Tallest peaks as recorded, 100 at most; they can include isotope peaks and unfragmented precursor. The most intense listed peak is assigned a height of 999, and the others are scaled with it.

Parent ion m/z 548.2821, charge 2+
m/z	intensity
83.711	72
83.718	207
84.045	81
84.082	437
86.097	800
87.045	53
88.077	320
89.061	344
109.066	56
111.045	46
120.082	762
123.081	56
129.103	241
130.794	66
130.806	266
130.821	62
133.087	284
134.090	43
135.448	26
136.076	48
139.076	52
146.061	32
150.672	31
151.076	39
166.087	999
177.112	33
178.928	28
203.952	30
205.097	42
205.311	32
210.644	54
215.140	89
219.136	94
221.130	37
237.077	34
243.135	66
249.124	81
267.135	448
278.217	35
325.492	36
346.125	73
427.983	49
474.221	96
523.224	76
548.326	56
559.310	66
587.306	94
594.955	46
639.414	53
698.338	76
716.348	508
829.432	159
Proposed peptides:
  KSEEIEITF, near certain, 99%
Calculated mass: 1094.5496 Da
Backbone bonds with an ion: 5 of 8
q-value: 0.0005
Source protein: Protein FAM50A (FAM50A, Q14320)
Protein positions: 195-203
Neutral mass: 1094.550 Da
Peak annotations: {"84.045": "imm E-18", "84.082": "imm K-17", "86.097": "imm L/I", "120.082": "imm F", "166.087": "y1", "215.140": "internal IT", "243.135": "internal EI", "249.124": "y2-18", "267.135": "y2", "346.125": "internal SEE", "474.221": "b4", "559.310": "a5", "587.306": "b5", "698.338": "b6-18", "716.348": "b6", "829.432": "b7"}

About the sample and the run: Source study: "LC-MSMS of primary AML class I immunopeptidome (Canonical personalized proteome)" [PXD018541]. Sample from Homo sapiens. Conditions of this sample: material: leukemic blasts; clinical group: acute myeloid leukemia; extract: MHC class I peptides. Keep in mind that nobody digested this sample with a protease before measuring it. MS/MS acquired on Q Exactive HF.